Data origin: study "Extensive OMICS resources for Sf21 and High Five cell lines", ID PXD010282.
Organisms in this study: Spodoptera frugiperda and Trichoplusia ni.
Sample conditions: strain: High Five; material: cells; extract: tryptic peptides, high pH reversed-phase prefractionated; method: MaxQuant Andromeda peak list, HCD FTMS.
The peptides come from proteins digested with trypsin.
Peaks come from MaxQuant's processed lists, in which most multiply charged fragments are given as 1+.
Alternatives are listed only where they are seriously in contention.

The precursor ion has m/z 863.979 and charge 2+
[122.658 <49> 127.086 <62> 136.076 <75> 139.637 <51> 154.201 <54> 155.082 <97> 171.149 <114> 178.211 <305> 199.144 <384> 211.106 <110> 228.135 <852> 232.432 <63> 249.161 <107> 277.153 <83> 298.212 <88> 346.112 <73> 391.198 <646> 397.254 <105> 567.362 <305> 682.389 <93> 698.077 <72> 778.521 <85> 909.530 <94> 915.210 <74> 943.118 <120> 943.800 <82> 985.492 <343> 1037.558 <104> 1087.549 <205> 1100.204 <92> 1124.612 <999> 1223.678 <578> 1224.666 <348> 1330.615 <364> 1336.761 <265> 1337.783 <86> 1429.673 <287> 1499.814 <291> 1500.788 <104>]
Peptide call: VQYIVSQNIDGLHLK, probability 99%
Modified residues: none
Elemental formula: C78H127N21O23
Monoisotopic mass: 1725.9414 Da
Bond coverage: 7 of 14
From protein: protein acetyllysine N-acetyltransferase (LOC113503575, A0A7E5WL48)
Location: 107-121
Protein's organism: Trichoplusia ni
Neutral mass: 1725.943 Da
Residues the ladder does not order: V1-Q2, S6-I9, G11-L12, H13-K15
Fragment matches:
- 397.254: y3
- 567.362: y5
- 682.389: y6
- 1124.612: y10
- 1223.678: y11
- 1336.761: y12
- 1499.814: y13
- 228.135: b2
- 391.198: b3
- 211.106: b2-NH3
- 249.161: internal YI-CO
- 277.153: internal YI
- 136.076: Imm-Y